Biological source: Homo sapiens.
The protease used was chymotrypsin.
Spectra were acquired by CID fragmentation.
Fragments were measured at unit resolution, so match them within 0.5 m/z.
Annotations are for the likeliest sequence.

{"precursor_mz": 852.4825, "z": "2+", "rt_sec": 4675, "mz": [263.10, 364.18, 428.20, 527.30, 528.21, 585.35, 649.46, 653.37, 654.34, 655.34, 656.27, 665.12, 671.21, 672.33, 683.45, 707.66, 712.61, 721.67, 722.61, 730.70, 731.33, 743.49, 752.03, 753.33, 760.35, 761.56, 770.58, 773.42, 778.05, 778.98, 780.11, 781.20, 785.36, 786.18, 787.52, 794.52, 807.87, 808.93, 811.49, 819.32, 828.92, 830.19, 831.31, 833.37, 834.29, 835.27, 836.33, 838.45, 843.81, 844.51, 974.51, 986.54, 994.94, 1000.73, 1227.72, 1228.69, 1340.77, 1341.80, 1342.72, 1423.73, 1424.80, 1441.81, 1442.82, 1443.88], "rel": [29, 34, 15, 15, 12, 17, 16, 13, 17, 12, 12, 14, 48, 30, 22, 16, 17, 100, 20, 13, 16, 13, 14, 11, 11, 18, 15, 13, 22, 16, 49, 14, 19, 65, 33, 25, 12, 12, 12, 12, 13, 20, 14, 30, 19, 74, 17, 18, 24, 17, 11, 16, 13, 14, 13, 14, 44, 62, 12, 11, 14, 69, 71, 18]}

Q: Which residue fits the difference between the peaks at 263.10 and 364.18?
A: The distance between the peaks is 101.08, which fits the residue mass of threonine (T), 101.05.

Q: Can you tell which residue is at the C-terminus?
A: Phenylalanine, F.

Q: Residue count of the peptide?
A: The peptide has 15 residues.

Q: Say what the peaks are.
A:
ion	m/z
y2	263.10
y3	364.18
b5	527.30
b6	656.27
b7	743.49
b9	986.54
b11	1227.72
b12	1340.77
b12++	671.21
b13	1441.81
b13++	721.67
b13-H2O	1423.73
b13-NH3	1424.80
b13 isotope	1442.82

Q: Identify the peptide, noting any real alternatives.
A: KLVVSESENKLITPF
Conf.: very strong, 99%
Other contenders: none close